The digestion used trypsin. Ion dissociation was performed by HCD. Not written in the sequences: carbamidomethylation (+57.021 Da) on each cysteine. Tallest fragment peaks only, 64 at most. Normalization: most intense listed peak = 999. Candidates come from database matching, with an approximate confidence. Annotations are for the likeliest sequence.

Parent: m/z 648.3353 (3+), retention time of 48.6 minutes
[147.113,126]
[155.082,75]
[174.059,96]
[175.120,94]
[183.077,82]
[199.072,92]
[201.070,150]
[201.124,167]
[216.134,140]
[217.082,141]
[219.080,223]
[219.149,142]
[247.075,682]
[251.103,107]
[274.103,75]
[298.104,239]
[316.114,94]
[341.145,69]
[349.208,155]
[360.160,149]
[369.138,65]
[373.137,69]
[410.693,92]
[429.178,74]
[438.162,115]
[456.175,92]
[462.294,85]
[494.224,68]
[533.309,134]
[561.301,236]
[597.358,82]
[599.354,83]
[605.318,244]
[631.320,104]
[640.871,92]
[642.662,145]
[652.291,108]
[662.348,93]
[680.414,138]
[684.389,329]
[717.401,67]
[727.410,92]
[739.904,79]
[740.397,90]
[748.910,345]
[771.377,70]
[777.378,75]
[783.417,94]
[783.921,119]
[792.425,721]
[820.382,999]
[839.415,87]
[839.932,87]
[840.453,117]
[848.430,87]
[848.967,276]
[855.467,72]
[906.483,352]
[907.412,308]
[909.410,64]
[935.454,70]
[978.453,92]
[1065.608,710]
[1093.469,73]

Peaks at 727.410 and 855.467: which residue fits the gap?
Between the peaks lies a gap of 128.057, matching glutamine (Q), for which the residue mass is 128.059.

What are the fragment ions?
y1 147.113, y3 349.208, y4 462.294, y5 599.354, y6 727.410, y7 855.467, y9 1065.608, y9^2 533.309, y10^2 597.358, y11^2 640.871, y12^2 684.389, y13^2 748.910, y14^2 792.425, y15^2 848.967, y16^2 906.483, b2 247.075, b3 360.160, b15^2 848.430, y13-H2O^2 739.904, y13-NH3^2 740.397, y14-H2O^2 783.417, y15-NH3^2 840.453, b4-H2O 429.178, b15-H2O^2 839.415, a2 219.080, precursor-NH3^3 642.662, SE-H2O internal 199.072, LS internal 201.124, SK internal 216.134, SE internal 217.082, PLQQHL internal 717.401, y14-H2O^2 iso1 783.921

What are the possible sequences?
{"MDLSESSKPLQQHLTTK": "very strong"}

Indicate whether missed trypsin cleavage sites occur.
None were missed.

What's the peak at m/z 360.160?
The signal at m/z 360.160 corresponds to b3, namely the first 3 residues (MDL), charge 1+.